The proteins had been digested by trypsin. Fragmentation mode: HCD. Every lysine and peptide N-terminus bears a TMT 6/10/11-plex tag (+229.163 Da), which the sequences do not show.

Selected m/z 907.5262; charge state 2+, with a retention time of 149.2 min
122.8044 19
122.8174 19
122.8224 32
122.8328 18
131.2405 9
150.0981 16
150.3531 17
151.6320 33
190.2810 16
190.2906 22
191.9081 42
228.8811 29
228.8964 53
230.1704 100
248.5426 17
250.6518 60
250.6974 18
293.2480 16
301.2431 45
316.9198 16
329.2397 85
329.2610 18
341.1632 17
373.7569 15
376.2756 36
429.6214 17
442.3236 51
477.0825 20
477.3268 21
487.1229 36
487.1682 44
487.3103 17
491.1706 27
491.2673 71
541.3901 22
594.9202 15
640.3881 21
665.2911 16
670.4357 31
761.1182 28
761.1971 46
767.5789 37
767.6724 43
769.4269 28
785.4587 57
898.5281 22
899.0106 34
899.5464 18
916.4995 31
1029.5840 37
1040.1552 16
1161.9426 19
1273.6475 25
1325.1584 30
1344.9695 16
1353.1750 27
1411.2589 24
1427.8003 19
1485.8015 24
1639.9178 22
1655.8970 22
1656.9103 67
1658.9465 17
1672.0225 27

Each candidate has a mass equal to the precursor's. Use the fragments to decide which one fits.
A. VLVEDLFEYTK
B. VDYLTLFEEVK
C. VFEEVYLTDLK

Option A: VLVEDLFEYTK. Series b and y, matched ions: 13 for A, 3 for B and 3 for C.

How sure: secure
Peaks accounted for: 230.17 = tag ion; 329.24 = b1; 785.46 = b5; 442.32 = b2; 301.24 = a1; 1029.58 = y6; 376.28 = y1; 899.01 = parent-NH3++; 916.50 = y5; 670.44 = b4; 769.43 = y4; 1273.65 = y8; 1485.80 = y10; 541.39 = b3; 477.33 = y2; 640.39 = y3